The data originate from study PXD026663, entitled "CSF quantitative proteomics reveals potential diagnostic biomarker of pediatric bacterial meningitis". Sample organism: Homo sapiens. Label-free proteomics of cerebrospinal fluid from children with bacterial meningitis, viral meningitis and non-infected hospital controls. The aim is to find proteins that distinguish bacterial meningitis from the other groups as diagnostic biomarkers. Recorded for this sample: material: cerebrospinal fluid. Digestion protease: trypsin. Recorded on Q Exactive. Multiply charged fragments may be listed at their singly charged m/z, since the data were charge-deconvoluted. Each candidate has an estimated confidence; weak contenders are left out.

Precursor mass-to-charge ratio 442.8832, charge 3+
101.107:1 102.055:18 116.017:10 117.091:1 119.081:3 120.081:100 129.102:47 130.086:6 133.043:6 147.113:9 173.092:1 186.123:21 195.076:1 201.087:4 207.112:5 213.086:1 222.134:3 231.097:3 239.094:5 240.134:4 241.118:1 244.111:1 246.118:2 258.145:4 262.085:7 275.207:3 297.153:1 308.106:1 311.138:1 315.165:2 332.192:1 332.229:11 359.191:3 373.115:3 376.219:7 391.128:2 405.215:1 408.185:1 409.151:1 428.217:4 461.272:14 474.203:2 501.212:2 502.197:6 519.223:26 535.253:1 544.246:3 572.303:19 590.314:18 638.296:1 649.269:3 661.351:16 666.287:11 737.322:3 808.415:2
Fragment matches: none
Candidate sequences: no reliable match
Precursor neutral mass: 1325.628 Da